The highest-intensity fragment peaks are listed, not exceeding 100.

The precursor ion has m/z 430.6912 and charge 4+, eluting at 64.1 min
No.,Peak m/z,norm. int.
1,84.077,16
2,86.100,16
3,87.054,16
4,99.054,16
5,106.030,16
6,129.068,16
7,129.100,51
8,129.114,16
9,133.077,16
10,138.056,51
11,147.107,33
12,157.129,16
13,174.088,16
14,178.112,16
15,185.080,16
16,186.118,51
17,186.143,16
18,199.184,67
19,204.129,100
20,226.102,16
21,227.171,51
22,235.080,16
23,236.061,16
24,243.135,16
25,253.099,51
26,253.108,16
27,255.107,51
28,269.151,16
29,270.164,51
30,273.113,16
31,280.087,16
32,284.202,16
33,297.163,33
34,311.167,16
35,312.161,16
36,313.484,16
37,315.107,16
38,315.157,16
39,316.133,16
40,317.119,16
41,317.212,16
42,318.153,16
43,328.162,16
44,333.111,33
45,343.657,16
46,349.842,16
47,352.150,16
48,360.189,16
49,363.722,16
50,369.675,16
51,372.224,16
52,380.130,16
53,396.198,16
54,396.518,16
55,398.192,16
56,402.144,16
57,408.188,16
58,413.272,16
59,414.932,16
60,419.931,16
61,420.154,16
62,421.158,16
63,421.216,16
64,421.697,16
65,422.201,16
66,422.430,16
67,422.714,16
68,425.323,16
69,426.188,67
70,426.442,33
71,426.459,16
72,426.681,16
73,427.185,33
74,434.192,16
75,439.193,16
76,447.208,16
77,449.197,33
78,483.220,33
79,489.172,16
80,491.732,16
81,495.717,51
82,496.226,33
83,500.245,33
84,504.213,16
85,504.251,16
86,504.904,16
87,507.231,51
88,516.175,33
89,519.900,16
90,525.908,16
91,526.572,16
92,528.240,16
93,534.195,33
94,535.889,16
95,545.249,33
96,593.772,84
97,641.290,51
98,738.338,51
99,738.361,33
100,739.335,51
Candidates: {"[+57.0215]-GSAM[+15.9949]NPVDHPHGGGEGK": "65%"}
Labelled peaks:
204.129	y2
593.772	y12^2+
426.188	precursor-18^4+
129.100	y1-18
186.118	y2-18
255.107	b3-18
495.717	y10^2+
641.290	y7
147.107	y1
426.442	precursor-17^4+
483.220	y14^3+
496.226	y10^2+ M+1
516.175	b5-18
534.195	b5
545.249	y11^2+
738.361	y8
84.077	imm(K-17)
87.054	a1
174.088	a2
273.113	b3
311.167	int. NPV
315.157	y3-18
369.675	y8^2+
396.198	y12^3+
402.144	b4-18
420.154	b4
434.192	y13^3+
447.208	y5
504.251	y6
535.889	y16^3+

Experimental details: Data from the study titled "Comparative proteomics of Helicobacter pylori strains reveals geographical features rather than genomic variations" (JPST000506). Conditions of this sample: organism: Helicobacter pylori. Protease used: trypsin.